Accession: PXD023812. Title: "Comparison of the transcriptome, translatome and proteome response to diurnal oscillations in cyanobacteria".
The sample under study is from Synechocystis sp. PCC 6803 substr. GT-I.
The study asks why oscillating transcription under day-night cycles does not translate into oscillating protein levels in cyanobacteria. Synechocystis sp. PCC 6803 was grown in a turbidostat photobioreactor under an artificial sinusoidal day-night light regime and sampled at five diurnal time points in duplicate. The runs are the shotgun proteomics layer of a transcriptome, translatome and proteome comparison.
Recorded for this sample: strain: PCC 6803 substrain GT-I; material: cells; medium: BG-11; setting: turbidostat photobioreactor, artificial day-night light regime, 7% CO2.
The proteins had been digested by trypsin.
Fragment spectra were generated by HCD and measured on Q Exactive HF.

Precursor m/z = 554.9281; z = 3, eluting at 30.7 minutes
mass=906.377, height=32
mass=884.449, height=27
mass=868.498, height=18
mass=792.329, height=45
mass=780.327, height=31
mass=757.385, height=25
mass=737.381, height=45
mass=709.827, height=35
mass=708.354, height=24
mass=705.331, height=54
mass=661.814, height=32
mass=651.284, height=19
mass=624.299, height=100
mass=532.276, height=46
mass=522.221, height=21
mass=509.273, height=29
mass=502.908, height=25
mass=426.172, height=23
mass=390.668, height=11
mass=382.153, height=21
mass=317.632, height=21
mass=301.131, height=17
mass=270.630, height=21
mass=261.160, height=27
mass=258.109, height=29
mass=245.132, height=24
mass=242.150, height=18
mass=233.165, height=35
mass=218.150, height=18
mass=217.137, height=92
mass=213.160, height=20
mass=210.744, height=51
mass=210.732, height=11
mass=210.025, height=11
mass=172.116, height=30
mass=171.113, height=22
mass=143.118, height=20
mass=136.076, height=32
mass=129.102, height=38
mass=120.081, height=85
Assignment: MIVIYHNPDC[Carbamidomethyl]GTSR
Confidence: 90%
PTMs: carbamidomethylation on C10 | Formula: C70H111N21O22S2 | Precursor error: -1.8 ppm | Share of listed intensity explained: 23% | Precursor neutral mass: 1661.762 Da | Residues whose order the peaks leave open: M1-I2, V3-Y5, P8-R14
Peak annotations: y7 (792.329), y8 +N (906.377), y9^2 +H (522.221), y12^2 +VIY (709.827), b2 +MI (245.132), y11-H2O^2 (651.284), a2 (217.137), immonium Y (136.076)